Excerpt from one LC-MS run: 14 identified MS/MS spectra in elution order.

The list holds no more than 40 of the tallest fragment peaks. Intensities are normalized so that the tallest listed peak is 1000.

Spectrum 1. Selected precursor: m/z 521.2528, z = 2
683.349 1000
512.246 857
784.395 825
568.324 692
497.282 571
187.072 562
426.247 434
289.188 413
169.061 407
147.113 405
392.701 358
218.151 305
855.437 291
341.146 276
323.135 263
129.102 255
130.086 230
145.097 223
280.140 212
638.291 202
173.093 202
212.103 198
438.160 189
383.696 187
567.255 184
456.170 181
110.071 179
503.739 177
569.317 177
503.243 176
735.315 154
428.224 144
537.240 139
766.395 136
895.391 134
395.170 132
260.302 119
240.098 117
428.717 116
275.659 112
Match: EGATDAAHAAK
Probability: 0.99
Cleavages seen: 9 of 10 | Organism: Ramazzottius varieornatus
Interpreted peaks:
147.113: y1
218.151: y2
289.188: y3
426.247: y4
497.282: y5
568.324: y6
683.349: y7
784.395: y8
392.701: y8^2
855.437: y9
428.224: y9^2
187.072: b2
895.391: b10
129.102: y1-H2O
130.086: y1-NH3
766.395: y8-H2O
383.696: y8-H2O^2
169.061: b2-H2O
240.098: b3-H2O
341.146: b4-H2O
456.170: b5-H2O
735.315: b8-H2O
512.246: parent-H2O^2
145.097: int AT-CO
173.093: int AT
280.140: int AAH
395.170: int DAAH
110.071: H immonium

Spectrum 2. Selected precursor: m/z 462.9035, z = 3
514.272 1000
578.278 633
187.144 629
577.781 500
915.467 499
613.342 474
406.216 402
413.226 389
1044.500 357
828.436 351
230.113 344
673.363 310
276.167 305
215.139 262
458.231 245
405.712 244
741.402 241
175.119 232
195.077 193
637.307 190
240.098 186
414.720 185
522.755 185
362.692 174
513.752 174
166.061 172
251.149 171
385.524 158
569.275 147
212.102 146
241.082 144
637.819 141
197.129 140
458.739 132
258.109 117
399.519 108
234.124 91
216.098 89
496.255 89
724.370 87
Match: LTQESSQVTHTR
Probability: 0.99
Cleavages seen: 11 of 11 | Organism: Ramazzottius varieornatus
Interpreted peaks:
175.119: y1
276.167: y2
413.226: y3
514.272: y4
613.342: y5
741.402: y6
828.436: y7
414.720: y7^2
915.467: y8
458.231: y8^2
1044.500: y9
522.755: y9^2
637.307: y11^2
215.139: b2
496.255: y4-H2O
724.370: y6-NH3
362.692: y6-NH3^2
405.712: y7-H2O^2
513.752: y9-H2O^2
577.781: y10-H2O^2
578.278: y10-NH3^2
197.129: b2-H2O
187.144: a2
212.102: int TQ-H2O
216.098: int SQ
230.113: int TQ
240.098: int QE-H2O
258.109: int QE

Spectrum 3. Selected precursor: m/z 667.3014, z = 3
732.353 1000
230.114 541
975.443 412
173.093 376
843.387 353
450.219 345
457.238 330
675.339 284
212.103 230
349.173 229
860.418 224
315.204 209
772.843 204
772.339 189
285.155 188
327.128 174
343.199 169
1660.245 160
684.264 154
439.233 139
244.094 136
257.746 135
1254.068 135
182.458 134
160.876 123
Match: TAGLNPNDQNDQGPQTSDK
Probability: 0.99
Cleavages seen: 10 of 18 | Organism: Ramazzottius varieornatus
Interpreted peaks:
349.173: y3
450.219: y4
675.339: y6
732.353: y7
860.418: y8
975.443: y9
772.339: y14^2
173.093: b2
230.114: b3
343.199: b4
457.238: b5
843.387: y8-NH3
212.103: b3-H2O
439.233: b5-H2O
315.204: a4
244.094: int DQ
285.155: int GLN
684.264: int PNDQND
772.843: y14^2 M+1

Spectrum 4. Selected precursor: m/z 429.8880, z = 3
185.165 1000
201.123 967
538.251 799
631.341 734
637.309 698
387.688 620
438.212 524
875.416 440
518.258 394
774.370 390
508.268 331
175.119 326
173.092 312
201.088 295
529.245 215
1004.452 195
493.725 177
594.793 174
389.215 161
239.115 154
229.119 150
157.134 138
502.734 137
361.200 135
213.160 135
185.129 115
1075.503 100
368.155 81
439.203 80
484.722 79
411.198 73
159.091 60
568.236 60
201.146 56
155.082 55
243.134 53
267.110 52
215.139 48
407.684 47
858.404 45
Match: VIAETHEFWR
Probability: 0.99
Cleavages seen: 9 of 9 | Organism: Ramazzottius varieornatus
Interpreted peaks:
175.119: y1
361.200: y2
508.268: y3
637.309: y4
774.370: y5
387.688: y5^2
875.416: y6
438.212: y6^2
1004.452: y7
502.734: y7^2
1075.503: y8
538.251: y8^2
594.793: y9^2
213.160: b2
493.725: y7-H2O^2
529.245: y8-H2O^2
185.165: a2
157.134: int IA-CO
173.092: int AE-CO
185.129: int IA
201.088: int AE
239.115: int TH
267.110: int HE
368.155: int ETH
159.091: W immonium

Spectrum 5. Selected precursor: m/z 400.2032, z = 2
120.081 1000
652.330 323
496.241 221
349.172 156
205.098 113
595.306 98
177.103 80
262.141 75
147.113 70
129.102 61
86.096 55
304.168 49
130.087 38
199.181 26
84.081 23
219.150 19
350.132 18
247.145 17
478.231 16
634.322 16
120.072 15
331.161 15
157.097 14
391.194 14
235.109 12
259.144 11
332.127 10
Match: FGVFSDK
Probability: 0.99
Cleavages seen: 6 of 6 | Organism: Ramazzottius varieornatus
Interpreted peaks:
147.113: y1
262.141: y2
349.172: y3
496.241: y4
595.306: y5
652.330: y6
205.098: b2
304.168: b3
129.102: y1-H2O
130.087: y1-NH3
331.161: y3-H2O
478.231: y4-H2O
634.322: y6-H2O
177.103: a2
391.194: parent-H2O^2
157.097: int GV
219.150: int VF-CO
235.109: int FS
247.145: int VF
84.081: K-NH3 immonium
120.081: F immonium

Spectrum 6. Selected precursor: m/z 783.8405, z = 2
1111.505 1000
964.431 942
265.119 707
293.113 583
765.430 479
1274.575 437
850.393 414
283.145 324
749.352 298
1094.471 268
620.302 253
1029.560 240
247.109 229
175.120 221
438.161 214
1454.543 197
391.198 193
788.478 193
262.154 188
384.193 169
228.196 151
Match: EYYFNTETQESR
Probability: 0.99
Cleavages seen: 9 of 11 | Organism: Ramazzottius varieornatus
Interpreted peaks:
175.120: y1
262.154: y2
391.198: y3
620.302: y5
749.352: y6
850.393: y7
964.431: y8
1111.505: y9
1274.575: y10
293.113: b2
1094.471: y9-NH3
438.161: b3-H2O
265.119: a2

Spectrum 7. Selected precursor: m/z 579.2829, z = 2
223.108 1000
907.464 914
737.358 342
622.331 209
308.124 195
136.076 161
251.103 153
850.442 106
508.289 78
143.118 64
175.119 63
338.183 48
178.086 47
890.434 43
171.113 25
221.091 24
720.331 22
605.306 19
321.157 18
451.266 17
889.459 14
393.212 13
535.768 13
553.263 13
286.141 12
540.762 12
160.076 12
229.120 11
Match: SYGLDNGLYR
Probability: 0.99
Cleavages seen: 9 of 9 | Organism: Ramazzottius varieornatus
Interpreted peaks:
175.119: y1
338.183: y2
451.266: y3
508.289: y4
622.331: y5
737.358: y6
850.442: y7
907.464: y8
535.768: y9^2
251.103: b2
308.124: b3
321.157: y2-NH3
605.306: y5-NH3
720.331: y6-NH3
889.459: y8-H2O
890.434: y8-NH3
223.108: a2
143.118: int GL-CO
171.113: int GL
221.091: int YG
229.120: int LD
286.141: int GLD
136.076: Y immonium

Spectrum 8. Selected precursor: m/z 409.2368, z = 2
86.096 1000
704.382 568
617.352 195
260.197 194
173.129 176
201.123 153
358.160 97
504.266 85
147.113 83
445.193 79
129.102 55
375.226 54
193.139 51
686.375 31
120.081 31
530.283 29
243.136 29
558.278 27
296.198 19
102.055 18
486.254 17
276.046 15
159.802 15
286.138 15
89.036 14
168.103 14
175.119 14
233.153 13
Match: ISLEDLK
Probability: 0.98
Cleavages seen: 6 of 6
Interpreted peaks:
147.113: y1
260.197: y2
375.226: y3
504.266: y4
617.352: y5
704.382: y6
201.123: b2
558.278: b5
129.102: y1-H2O
486.254: y4-H2O
686.375: y6-H2O
296.198: b3-H2O
173.129: a2
530.283: a5
243.136: int LE
358.160: int LED
445.193: int SLED
86.096: L/I immonium
102.055: E immonium

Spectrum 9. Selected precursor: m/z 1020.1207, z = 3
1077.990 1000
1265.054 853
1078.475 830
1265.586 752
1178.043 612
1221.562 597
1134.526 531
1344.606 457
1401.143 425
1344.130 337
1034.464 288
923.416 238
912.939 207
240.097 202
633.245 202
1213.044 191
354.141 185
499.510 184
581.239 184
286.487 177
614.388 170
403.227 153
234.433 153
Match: EQNGTSSSLSNESDTIVRDDFGDSNNAAK
Probability: 0.90
Cleavages seen: 11 of 28 | Organism: Ramazzottius varieornatus
Interpreted peaks:
403.227: y4
923.416: y9
912.939: y17^2
1034.464: y19^2
1077.990: y20^2
1134.526: y21^2
1178.043: y22^2
1221.562: y23^2
1265.054: y24^2
1344.130: y26^2
1401.143: y27^2
1213.044: y23-NH3^2
240.097: b2-H2O
354.141: b3-H2O

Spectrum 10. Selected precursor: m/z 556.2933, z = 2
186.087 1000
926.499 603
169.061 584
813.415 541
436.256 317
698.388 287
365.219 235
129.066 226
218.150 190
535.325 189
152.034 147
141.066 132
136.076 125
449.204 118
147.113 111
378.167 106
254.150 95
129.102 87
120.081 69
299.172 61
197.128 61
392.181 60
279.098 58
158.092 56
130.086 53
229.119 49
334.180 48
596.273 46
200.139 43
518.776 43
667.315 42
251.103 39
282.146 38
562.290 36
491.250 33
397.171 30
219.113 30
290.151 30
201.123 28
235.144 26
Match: GQLDYVAFAK
Probability: 0.99
Cleavages seen: 8 of 9 | Organism: Ramazzottius varieornatus
Interpreted peaks:
147.113: y1
218.150: y2
365.219: y3
436.256: y4
535.325: y5
698.388: y6
813.415: y7
926.499: y8
186.087: b2
299.172: b3
129.102: y1-H2O
130.086: y1-NH3
200.139: y2-H2O
201.123: y2-NH3
518.776: y9-H2O^2
169.061: b2-NH3
282.146: b3-NH3
397.171: b4-NH3
158.092: a2
219.113: int AF
229.119: int LD
251.103: int DY-CO
279.098: int DY
290.151: int AFA
378.167: int DYV
392.181: int LDY
449.204: int DYVA
491.250: int LDYV
120.081: F immonium
136.076: Y immonium

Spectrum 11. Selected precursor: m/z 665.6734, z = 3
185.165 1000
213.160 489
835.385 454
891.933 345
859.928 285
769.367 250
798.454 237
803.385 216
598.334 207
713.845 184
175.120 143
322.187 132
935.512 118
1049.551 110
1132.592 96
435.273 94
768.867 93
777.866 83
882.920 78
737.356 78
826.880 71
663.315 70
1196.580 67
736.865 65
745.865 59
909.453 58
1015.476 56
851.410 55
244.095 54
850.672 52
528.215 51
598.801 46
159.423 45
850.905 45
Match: IVIDQTEM[Oxidation]NHSIYIFR
Probability: 0.99
Cleavages seen: 13 of 15 | Organism: Ramazzottius varieornatus
Interpreted peaks:
175.120: y1
322.187: y2
435.273: y3
598.334: y4
798.454: y6
935.512: y7
1049.551: y8
1196.580: y9
598.801: y9^2
663.315: y10^2
713.845: y11^2
777.866: y12^2
835.385: y13^2
891.933: y14^2
213.160: b2
1132.592: y9-CH4SO
768.867: y12-H2O^2
769.367: y12-NH3^2
803.385: y13-CH4SO^2
826.880: y13-NH3^2
859.928: y14-CH4SO^2
882.920: y14-H2O^2
185.165: a2
244.095: int DQ

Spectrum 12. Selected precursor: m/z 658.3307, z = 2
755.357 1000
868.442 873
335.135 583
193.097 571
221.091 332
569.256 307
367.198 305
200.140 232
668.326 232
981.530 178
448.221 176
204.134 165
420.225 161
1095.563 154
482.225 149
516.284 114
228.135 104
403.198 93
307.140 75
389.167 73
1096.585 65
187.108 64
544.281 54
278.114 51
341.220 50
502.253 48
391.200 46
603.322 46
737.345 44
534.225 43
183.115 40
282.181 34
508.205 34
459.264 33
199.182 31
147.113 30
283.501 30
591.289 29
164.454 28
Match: GYNLLSVSDYGK
Probability: 0.99
Cleavages seen: 10 of 11 | Organism: Ramazzottius varieornatus
Interpreted peaks:
147.113: y1
204.134: y2
367.198: y3
482.225: y4
569.256: y5
668.326: y6
755.357: y7
868.442: y8
981.530: y9
1095.563: y10
221.091: b2
335.135: b3
448.221: b4
187.108: y2-NH3
737.345: y7-H2O
544.281: b5-NH3
193.097: a2
307.140: a3
420.225: a4
200.140: int NL-CO
228.135: int NL
278.114: int YN
341.220: int NLL
389.167: int SVSD
391.200: int YNL

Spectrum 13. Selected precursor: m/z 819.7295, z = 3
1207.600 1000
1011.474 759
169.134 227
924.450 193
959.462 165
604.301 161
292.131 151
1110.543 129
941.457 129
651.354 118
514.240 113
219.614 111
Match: QALM[Oxidation]AGVGTGGYQPVSGTDTVFER
Probability: 0.90
Cleavages seen: 5 of 23 | Organism: Ramazzottius varieornatus
Interpreted peaks:
924.450: y8
1011.474: y9
1110.543: y10
1207.600: y11
604.301: y11^2
959.462: b11
941.457: b11-H2O
292.131: int YQ

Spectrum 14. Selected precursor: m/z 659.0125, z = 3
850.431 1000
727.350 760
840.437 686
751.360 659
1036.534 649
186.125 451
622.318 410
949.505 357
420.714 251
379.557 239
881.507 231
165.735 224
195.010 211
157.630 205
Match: VQM[Oxidation]SPPALVSVVEVDNFK
Probability: 0.90
Cleavages seen: 7 of 17 | Organism: Ramazzottius varieornatus
Interpreted peaks:
622.318: y5
751.360: y6
850.431: y7
949.505: y8
1036.534: y9
727.350: b7
840.437: b8

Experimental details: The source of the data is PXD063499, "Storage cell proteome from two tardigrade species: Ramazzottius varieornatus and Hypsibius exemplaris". Organisms in this study: Ramazzottius varieornatus and Hypsibius exemplaris. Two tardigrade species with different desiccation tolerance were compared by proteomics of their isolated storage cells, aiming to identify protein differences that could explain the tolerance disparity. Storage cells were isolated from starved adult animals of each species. Storage cells from 100 starved adults per replicate isolated in HBSS, filtered (35 µm), processed with iST kit (lysis, trypsin digestion); nanoLC C18 120 min gradient, Orbitrap Exploris 480 with FAIMS (CV -45/-60), DDA HCD. Conditions of this sample: material: storage cells; treatment: starved 48 h. The protease used was trypsin. Spectra were recorded on Orbitrap Exploris 480 using HCD fragmentation.